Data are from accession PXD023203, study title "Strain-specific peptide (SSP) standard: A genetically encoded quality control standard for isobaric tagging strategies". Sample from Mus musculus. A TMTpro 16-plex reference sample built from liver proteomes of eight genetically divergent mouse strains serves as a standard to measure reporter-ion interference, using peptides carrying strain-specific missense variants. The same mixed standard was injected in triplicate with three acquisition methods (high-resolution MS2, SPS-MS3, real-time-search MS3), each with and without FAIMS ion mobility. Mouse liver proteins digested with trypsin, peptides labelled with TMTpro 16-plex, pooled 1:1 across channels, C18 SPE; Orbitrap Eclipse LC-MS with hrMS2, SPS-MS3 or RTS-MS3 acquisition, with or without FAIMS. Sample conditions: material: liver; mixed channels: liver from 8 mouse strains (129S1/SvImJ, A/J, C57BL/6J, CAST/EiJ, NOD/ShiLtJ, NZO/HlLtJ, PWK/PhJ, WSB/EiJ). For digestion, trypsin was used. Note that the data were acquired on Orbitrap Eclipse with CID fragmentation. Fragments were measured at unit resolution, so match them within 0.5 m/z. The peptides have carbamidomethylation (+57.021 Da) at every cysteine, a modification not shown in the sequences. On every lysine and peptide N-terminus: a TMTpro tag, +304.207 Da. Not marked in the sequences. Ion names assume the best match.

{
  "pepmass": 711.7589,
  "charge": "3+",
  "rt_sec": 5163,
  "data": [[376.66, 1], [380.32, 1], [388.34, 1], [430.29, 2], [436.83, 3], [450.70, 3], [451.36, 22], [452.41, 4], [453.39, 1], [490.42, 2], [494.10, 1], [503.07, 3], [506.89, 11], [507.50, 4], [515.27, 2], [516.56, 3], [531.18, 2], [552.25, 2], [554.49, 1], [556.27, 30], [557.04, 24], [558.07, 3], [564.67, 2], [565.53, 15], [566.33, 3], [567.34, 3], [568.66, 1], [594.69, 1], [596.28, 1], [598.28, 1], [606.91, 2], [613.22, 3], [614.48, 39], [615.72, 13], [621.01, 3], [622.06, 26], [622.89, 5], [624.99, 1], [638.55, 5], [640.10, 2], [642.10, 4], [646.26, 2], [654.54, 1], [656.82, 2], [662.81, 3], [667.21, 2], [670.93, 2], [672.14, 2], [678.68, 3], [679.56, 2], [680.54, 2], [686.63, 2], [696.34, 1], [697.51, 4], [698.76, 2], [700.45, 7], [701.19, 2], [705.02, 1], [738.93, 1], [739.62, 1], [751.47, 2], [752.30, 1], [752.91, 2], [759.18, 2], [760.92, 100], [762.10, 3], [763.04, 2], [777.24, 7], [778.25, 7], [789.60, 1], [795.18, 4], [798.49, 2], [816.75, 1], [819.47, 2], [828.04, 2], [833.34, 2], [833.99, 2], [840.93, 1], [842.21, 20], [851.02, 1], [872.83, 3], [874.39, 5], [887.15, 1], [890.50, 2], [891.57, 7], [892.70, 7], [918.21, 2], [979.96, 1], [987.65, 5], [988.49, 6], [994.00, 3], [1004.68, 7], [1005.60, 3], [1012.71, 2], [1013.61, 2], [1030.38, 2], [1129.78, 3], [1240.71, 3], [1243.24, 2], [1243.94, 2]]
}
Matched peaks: 451.36 y1, 452.41 y1+i, 506.89 b7-18^2, 556.27 b8-18^2, 565.53 b8^2, 614.48 y2, 622.06 b9^2, 760.92 b11^2, 842.21 b12^2, 891.57 y4, 987.65 y5-17, 1004.68 y5, 1005.60 y5+i, 1012.71 b7-18, 1013.61 b7-18+i, 1129.78 b8
Peptide: PLPFLGTVLNYYK (confidence 99%)
Elemental formula: C92[13C]14H163N17[15N]4O24
Calculated mass: 2132.2531 Da
Mass error: +0.8 ppm
Measured neutral mass: 2132.255 Da
Residues whose order the peaks leave open: P1-V8, N10-Y11